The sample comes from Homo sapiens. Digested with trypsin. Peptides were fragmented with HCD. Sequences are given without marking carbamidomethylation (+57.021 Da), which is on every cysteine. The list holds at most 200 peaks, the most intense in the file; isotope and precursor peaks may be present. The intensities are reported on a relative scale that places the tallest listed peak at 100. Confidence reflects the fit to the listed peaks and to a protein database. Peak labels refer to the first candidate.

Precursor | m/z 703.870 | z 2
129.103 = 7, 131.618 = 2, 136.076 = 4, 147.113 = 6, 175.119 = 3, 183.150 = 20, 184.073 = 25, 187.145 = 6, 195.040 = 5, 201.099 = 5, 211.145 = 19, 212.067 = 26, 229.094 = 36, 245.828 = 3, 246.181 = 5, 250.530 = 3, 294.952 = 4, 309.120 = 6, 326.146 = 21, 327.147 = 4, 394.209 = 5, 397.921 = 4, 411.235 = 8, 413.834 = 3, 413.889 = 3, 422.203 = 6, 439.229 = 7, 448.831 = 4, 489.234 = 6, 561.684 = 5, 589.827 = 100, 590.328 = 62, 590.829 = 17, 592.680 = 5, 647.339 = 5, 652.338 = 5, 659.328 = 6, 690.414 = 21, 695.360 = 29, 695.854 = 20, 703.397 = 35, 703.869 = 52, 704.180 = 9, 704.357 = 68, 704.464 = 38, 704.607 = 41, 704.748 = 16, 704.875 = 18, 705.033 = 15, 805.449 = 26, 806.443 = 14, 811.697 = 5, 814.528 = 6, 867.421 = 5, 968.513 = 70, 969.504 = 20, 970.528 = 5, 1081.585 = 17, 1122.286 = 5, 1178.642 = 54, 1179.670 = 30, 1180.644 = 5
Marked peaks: 147.113 y1+ +K, 246.181 y2+ +V, 690.414 y6+, 805.449 y7+ +D, 968.513 y8+ +Y, 1081.585 y9+ +L, 1178.642 y10+ +P, 589.827 y10++, 229.094 b2+ +NN, 326.146 b3+ +P, 439.229 b4+ +L, 129.103 y1-H2O+, 212.067 b2-NH3+, 309.120 b3-NH3+, 422.203 b4-NH3+, 201.099 a2+, 411.235 a4+, 695.360 parent-NH3++, 703.869 parent++, 183.150 internal PL-CO, 211.145 internal PL, 489.234 internal PLYD, 136.076 immonium Y, 327.147 b3+ iso1, 590.328 y10++ iso1, 590.829 y10++ iso2
Possible peptides:
1. NNPLYDTTNKVK [confident]
Molecular formula: C61H99N17O21; Matched intensity: 58%; Measured neutral mass: 1405.725 Da; Order taken from the database: T7-K10